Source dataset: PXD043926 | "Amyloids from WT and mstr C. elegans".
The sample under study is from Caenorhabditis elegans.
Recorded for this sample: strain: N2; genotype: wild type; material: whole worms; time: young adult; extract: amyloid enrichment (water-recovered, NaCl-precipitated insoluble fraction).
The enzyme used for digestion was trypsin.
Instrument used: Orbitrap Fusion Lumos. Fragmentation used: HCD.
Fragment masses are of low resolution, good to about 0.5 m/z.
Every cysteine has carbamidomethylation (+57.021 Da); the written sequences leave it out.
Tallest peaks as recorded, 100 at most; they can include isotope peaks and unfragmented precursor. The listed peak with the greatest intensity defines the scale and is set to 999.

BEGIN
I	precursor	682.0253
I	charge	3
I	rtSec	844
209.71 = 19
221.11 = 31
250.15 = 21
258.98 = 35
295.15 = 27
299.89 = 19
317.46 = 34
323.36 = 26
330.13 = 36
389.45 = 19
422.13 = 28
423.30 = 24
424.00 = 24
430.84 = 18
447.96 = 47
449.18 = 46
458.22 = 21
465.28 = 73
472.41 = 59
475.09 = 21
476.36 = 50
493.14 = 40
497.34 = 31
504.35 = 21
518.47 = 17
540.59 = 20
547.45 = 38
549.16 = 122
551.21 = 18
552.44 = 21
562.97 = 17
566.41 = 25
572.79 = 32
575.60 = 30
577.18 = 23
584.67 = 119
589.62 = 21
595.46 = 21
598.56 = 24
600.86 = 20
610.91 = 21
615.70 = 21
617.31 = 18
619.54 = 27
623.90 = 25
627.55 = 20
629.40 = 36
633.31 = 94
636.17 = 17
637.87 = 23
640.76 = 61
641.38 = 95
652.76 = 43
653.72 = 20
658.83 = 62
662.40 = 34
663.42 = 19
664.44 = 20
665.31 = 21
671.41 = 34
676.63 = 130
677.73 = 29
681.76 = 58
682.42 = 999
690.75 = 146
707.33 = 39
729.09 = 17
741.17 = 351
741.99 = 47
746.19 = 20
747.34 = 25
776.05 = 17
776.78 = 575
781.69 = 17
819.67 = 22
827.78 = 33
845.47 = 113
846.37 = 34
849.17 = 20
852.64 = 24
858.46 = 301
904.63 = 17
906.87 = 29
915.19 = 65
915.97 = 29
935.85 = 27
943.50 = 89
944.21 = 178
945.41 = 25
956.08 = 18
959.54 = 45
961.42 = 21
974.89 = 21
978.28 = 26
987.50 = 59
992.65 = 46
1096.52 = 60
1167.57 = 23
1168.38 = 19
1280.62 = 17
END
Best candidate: ASGNYATVIAHNPDTKKTR, probability 99%
Modified residues: none
Theoretical neutral mass: 2043.0498 Da
Mass error: +2.1 ppm
Bond coverage: 13 of 18
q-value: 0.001
Protein match: Large ribosomal subunit protein uL2 (rpl-8, Q9XVF7)
Protein positions: 129-147
Measured neutral mass: 2043.054 Da
Order taken from the database: P13-D14, T15-R19
Peak labels: 776.78 (y14²⁺) | 741.17 (y13²⁺) | 858.46 (y15²⁺) | 690.75 (y12²⁺) | 549.16 (y9²⁺) | 845.47 (y7) | 633.31 (y5) | 943.50 (y17²⁺) | 915.19 (y16²⁺) | 640.76 (y11²⁺) | 1096.52 (y9) | 987.50 (y18²⁺) | 959.54 (y8) | 493.14 (b5) | 330.13 (b4) | 846.37 (y7 iso1) | 1167.57 (y10) | 665.31 (b7) | 1168.38 (y10 iso1) | 1280.62 (y11)